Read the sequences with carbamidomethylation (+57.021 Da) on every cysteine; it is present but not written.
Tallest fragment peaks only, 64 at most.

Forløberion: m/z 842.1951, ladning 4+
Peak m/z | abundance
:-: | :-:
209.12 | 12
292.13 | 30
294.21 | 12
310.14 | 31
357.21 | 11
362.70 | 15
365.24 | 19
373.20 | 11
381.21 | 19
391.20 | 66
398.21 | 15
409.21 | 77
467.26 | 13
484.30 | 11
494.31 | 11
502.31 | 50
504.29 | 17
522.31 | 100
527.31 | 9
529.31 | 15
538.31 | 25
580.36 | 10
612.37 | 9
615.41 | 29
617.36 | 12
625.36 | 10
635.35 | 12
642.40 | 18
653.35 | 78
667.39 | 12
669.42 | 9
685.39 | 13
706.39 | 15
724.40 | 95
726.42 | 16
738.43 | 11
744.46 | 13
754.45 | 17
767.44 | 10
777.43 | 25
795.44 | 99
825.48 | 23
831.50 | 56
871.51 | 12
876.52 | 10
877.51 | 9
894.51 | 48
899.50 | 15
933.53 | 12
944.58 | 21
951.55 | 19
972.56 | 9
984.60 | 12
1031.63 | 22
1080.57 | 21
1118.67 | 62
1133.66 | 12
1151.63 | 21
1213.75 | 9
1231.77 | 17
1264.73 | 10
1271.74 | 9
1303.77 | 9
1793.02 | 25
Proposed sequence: (fo)-HGSVIMAAVGEAIGKIDDLTGALSSLSELHAFK
Certainty: fairly high, 90%
PTMs: formylation on the N-terminus; Formula: C148H241N39O48S; Calculated monoisotopic mass: 3364.7337 Da; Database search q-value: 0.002; Protein: Alpha-2 globin (Q19LH2); Organism: Sparus aurata
Fragment assignments: 292.13 is b(3)-H2O, 294.21 is y(2), 310.14 is b(3), 362.70 is b(7)++, 365.24 is y(3), 381.21 is a(4), 391.20 is b(4)-H2O, 398.21 is b(8)++, 409.21 is b(4), 484.30 is y(4)-H2O, 494.31 is a(5), 502.31 is y(4), 504.29 is b(5)-H2O, 522.31 is b(5), 615.41 is y(5), 625.36 is a(6), 635.35 is b(6)-H2O, 653.35 is b(6), 706.39 is b(7)-H2O, 724.40 is b(7), 726.42 is y(6)-H2O, 744.46 is y(6), 767.44 is a(8), 777.43 is b(8)-H2O, 795.44 is b(8), 831.50 is y(7), 876.52 is b(9)-H2O, 894.51 is b(9), 933.53 is b(10)-H2O, 944.58 is y(8), 951.55 is b(10), 1031.63 is y(9), 1080.57 is b(11), 1118.67 is y(10), 1133.66 is b(12)-H2O, 1151.63 is b(12), 1213.75 is y(11)-H2O, 1231.77 is y(11), 1264.73 is b(13), 1793.02 is b(18)

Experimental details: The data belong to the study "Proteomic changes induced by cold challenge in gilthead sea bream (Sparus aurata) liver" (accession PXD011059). Material from Sparus aurata was analysed. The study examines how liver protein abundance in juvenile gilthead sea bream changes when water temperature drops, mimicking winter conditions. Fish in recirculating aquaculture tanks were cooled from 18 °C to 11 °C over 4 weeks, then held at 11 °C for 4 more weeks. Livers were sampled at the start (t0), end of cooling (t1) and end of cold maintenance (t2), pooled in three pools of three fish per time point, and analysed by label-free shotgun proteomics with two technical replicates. The digesting enzyme was trypsin. Tandem mass spectra were obtained on Q-Tof Ultima. Low-resolution MS/MS; allow 0.5 m/z on fragment masses.